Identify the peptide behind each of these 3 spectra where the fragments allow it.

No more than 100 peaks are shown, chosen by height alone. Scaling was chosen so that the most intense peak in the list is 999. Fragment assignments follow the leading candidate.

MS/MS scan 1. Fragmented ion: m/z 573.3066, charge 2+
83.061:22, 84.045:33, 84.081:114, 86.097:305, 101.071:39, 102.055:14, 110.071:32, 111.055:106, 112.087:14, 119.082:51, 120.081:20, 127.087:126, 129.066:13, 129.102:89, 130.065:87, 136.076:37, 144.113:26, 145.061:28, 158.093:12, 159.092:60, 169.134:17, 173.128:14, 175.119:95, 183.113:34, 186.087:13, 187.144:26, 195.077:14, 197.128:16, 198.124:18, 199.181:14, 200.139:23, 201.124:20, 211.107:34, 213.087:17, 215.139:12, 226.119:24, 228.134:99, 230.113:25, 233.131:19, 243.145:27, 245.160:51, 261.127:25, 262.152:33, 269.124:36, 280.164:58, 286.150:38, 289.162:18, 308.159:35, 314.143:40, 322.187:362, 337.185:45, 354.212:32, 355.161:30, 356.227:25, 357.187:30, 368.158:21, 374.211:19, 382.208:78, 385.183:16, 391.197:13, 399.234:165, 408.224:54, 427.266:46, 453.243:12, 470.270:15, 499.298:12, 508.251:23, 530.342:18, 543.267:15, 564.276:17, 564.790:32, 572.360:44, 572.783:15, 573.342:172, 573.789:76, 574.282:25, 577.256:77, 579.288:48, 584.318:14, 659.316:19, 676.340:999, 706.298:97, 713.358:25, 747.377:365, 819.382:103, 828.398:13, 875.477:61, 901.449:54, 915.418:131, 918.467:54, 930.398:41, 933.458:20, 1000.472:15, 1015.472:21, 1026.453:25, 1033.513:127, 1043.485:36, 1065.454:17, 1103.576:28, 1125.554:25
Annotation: 676.340 -> y6 | 747.377 -> y7 | 322.187 -> y2 | 86.097 -> imm. L/I | 399.234 -> b3 | 228.134 -> b2 | 175.119 -> y1 | 382.208 -> b3-17 | 901.449 -> y8-17 | 579.288 -> y5 | 286.150 -> int(NK[+43.0058]) | 211.107 -> b2-17 | 564.790 -> parent-17^2 | 357.187 -> int(NK[+43.0058]A) | 355.161 -> int(PAAD) | 243.145 -> int(K[+43.0058]A) | 508.251 -> y4 | 200.139 -> a2 | 120.081 -> imm. F | 659.316 -> y6-17 | 470.270 -> b4 | 112.087 -> imm. R-17 | 453.243 -> b4-17 | 158.093 -> y1-17
What it could be:
1) LNK[+43.0058]APAADFR	90%
Calculated monoisotopic mass: 1144.5989 Da; Precursor mass error: -0.2 ppm; Explained intensity: 49%; Observed mass: 1144.599 Da

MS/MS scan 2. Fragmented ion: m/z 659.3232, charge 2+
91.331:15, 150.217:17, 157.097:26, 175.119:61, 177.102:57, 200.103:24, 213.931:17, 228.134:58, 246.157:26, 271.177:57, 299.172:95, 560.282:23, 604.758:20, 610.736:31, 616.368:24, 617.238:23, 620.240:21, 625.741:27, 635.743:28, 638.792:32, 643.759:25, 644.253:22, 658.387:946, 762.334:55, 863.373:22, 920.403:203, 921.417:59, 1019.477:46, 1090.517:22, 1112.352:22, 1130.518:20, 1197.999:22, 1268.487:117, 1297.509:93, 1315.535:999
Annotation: 920.403 -> y9 | 299.172 -> b4 | 175.119 -> y1 | 228.134 -> b3 | 271.177 -> a4 | 762.334 -> y7 | 1019.477 -> y10 | 157.097 -> b2 | 200.103 -> int(GAA) | 1090.517 -> y11
What it could be:
1) VGAAVGTGADTGE[+57.0215]R	40%
2) VGAAVGTGAD[+57.0215]TGER	30%
The peaks do not settle the modification site.
Observed mass: 1316.632 Da

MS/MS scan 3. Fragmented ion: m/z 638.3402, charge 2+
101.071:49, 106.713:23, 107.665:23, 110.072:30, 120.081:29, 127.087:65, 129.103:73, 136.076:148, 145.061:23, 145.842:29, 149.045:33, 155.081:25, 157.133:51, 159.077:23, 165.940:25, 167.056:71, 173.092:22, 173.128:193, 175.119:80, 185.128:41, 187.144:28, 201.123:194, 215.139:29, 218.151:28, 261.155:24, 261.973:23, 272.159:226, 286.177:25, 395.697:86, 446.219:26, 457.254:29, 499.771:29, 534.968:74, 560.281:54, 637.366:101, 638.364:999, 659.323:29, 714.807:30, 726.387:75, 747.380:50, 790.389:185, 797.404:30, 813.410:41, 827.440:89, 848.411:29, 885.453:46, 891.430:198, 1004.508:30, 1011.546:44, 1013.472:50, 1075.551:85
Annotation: 272.159 -> b3 | 891.430 -> y7 | 201.123 -> b2 | 173.128 -> a2 | 790.389 -> y6 | 395.697 -> y6^2 | 1075.551 -> y9 | 175.119 -> y1 | 726.387 -> y6-64 | 157.133 -> int(IA-28) | 185.128 -> int(IA) | 1004.508 -> y8 | 215.139 -> int(IT) | 187.144 -> int(IT-28) | 446.219 -> y7^2 | 286.177 -> int(AIT)
What it could be:
1) SIAITPEM[+15.9949]K[+43.0058]AR	90%
Calculated monoisotopic mass: 1274.6653 Da; Precursor mass error: +0.5 ppm; Explained intensity: 38%; Protein match: NAD-specific glutamate dehydrogenase (gdhB, Q9HZE0); Observed mass: 1274.666 Da

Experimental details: The sample originates from Pseudomonas aeruginosa BWHPSA046. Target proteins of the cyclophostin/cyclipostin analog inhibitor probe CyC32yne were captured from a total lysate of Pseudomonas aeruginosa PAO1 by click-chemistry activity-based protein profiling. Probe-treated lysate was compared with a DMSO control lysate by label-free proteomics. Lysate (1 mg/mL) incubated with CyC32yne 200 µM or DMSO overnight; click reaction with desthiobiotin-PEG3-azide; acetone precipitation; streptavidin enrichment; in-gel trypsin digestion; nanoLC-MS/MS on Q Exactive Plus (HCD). Digestion enzyme: trypsin. Measured on Q Exactive Plus. Peaks come from MaxQuant's processed lists, in which most multiply charged fragments are given as 1+.